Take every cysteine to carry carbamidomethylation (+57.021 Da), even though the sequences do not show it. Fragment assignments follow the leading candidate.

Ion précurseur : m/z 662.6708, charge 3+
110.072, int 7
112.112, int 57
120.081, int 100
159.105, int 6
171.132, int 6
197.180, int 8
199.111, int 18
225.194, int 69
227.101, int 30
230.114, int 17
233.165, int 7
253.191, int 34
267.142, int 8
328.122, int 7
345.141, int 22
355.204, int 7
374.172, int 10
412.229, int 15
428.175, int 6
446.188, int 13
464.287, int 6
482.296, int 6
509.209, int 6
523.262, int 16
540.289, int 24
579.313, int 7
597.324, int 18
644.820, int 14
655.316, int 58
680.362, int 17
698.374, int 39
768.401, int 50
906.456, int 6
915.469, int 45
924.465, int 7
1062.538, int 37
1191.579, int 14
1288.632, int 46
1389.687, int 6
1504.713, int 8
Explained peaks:
- 412.23: y4
- 540.29: y5 +Q
- 655.32: y6 +D
- 768.40: y7 +I
- 915.47: y8 +F
- 1062.54: y9 +F
- 1191.58: y10 +E
- 1288.63: y11 +P
- 644.82: y11(2+)
- 1389.69: y12 +T
- 1504.71: y13 +D
- 253.19: b2 +(+26)-IL
- 482.30: b4 +TQ
- 597.32: b5 +D
- 698.37: b6 +T
- 924.47: b8 +PE
- 523.26: y5-NH3
- 464.29: b4-H2O
- 579.31: b5-H2O
- 680.36: b6-H2O
- 906.46: b8-H2O
- 112.11: a1
- 225.19: a2
- 227.10: internal PE
- 230.11: internal TQ
- 345.14: internal TQD
- 374.17: internal PEF
- 446.19: internal TQDT
- 110.07: imm. H
- 120.08: imm. F
Likeliest peptide: (+26)-ILTQDTPEFFIDQGHAK - 85%
Error: +0.6 ppm | Intensity explained: 91% | Protein: BPI fold-containing family B member 1 (BPIFB1, Q8TDL5) | Residues: 340-356 | Taxon: Homo sapiens | Neutral mass: 1984.991 Da | Order not fixed by the main ion series: I1-L2, T3-Q4, G14-K17

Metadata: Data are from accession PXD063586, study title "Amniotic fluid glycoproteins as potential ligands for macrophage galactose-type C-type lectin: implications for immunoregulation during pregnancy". The sample is from Homo sapiens. Sample details: material: amniotic fluid. Enzyme used for proteolysis: trypsin. These spectra were measured on Orbitrap Exploris 480.